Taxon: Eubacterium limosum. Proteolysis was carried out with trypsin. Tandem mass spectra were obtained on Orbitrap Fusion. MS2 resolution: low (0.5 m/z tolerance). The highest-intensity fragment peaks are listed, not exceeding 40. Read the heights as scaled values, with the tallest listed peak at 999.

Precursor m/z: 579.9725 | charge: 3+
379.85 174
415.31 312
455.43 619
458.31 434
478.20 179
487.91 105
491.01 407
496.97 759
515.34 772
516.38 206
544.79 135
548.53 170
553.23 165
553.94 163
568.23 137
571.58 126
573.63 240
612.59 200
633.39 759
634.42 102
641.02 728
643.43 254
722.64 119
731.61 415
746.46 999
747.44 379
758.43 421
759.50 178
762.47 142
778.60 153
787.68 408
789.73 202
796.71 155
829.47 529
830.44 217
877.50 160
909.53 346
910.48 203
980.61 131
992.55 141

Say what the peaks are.
379.85 (y(7)^2); 415.31 (y(8)^2); 455.43 (b(7)^2); 458.31 (y(4)); 487.91 (y(9)-18^2); 491.01 (b(8)^2); 496.97 (y(9)^2); 515.34 (y(5)); 516.38 (y(5) 13C); 548.53 (b(9)^2); 553.23 (y(10)^2); 612.59 (b(10)^2); 633.39 (b(5)); 634.42 (b(5) 13C); 641.02 (b(11)^2); 643.43 (y(6)); 731.61 (y(13)^2); 746.46 (b(6)); 747.44 (b(6) 13C); 758.43 (y(7)); 759.50 (y(7) 13C); 787.68 (b(14)-18^2); 796.71 (b(14)^2); 829.47 (y(8)); 830.44 (y(8) 13C); 909.53 (b(7)); 910.48 (b(7) 13C); 980.61 (b(8)); 992.55 (y(9))

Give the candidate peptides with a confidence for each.
LYIDQIYADQGPTLK
Match probability: 99%

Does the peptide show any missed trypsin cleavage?
None were missed.

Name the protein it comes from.
Large ribosomal subunit protein uL22 (rplV, A0A0U3FCC7), residues 69 to 83.